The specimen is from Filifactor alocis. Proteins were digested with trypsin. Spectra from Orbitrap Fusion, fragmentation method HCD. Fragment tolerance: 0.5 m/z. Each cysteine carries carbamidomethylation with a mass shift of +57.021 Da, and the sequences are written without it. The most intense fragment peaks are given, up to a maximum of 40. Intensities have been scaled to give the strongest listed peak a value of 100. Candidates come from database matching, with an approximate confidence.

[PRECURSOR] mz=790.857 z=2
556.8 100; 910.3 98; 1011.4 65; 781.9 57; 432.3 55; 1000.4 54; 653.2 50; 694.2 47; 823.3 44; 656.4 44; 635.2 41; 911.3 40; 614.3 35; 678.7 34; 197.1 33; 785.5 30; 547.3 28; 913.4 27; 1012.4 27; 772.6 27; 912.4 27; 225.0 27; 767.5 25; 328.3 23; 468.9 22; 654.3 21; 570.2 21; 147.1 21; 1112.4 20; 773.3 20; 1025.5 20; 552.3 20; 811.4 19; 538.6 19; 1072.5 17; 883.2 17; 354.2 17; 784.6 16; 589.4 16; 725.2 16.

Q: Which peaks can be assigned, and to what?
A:
147.1  y1 +K
432.3  y3 +RE
547.3  y4 +D
694.2  y5 +F
823.3  y6 +E
910.3  y7 +S
1011.4  y8 +T
1112.4  y9 +T
556.8  y9++
614.3  y10++ +D
678.7  y11++ +E
225.0  b2 +[Gln->pyro-Glu]-QI
354.2  b3 +E
570.2  b5 +DT
552.3  b5-H2O
197.1  a2
653.2  b6-H2O or b11++
781.9  parent-H2O++
911.3  y7 isotope
1012.4  y8 isotope

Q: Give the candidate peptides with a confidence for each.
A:
1. [Gln->pyro-Glu]-QIEDTTSEFDREK: 99%

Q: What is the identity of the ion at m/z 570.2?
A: The peak at m/z 570.2 is the ion b5, which here means the first 5 residues (QIEDT), charge 1+.

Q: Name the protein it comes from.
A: Chaperonin GroEL (groEL, D6GT67), residues 350 to 362.

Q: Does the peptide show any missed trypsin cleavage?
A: Yes, 1: after R11.

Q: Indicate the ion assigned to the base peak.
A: The peak at m/z 556.8 belongs to y9++, i.e. the last 9 residues (TTSEFDREK), charge 2+.